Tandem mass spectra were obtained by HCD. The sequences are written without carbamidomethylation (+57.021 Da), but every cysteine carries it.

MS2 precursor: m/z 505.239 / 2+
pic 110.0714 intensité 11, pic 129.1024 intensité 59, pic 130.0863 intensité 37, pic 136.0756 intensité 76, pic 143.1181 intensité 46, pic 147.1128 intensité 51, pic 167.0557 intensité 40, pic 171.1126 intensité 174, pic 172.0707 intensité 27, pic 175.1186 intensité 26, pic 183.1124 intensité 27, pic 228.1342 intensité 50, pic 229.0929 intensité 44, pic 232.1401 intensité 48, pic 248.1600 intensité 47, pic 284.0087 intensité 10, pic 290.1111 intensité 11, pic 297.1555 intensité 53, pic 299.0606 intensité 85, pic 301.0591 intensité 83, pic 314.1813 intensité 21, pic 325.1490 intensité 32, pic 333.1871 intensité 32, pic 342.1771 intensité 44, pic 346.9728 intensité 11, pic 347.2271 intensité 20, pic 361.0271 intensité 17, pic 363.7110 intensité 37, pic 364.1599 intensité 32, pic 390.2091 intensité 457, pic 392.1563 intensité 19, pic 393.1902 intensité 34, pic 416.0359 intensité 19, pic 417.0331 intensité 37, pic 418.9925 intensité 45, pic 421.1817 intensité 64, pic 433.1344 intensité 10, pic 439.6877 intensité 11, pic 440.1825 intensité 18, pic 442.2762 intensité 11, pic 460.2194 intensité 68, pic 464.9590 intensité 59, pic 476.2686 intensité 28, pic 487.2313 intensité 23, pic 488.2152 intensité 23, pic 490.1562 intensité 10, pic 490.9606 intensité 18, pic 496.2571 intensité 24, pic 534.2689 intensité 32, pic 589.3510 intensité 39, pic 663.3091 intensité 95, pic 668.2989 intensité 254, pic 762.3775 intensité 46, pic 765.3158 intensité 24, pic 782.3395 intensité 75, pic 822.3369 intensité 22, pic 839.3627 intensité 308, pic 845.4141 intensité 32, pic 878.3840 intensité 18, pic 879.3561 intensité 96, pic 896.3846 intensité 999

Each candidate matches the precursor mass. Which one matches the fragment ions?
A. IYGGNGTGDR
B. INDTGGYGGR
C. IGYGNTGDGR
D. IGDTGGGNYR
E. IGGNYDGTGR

The answer is E. Matched b and y ions: 3 for A, 5 for B, 6 for C, 4 for D and 11 for E.

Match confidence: 99%
Peak identities: 175.1186 [y1 +R]; 232.1401 [y2 +G]; 333.1871 [y3 +T]; 390.2091 [y4 +G]; 668.2989 [y6 +YD]; 782.3395 [y7 +N]; 839.3627 [y8 +G]; 896.3846 [y9 +G]; 171.1126 [b2 +IG]; 228.1342 [b3 +G]; 342.1771 [b4 +N]; 765.3158 [y7-NH3]; 822.3369 [y8-NH3]; 879.3561 [y9-NH3]; 439.6877 [y9-H2O²⁺]; 440.1825 [y9-NH3²⁺]; 325.1490 [b4-NH3]; 487.2313 [b5-H2O]; 488.2152 [b5-NH3]; 143.1181 [a2]; 314.1813 [a4]; 172.0707 [internal GN]; 229.0929 [internal GGN]; 392.1563 [internal GGNY]; 136.0756 [imm Y]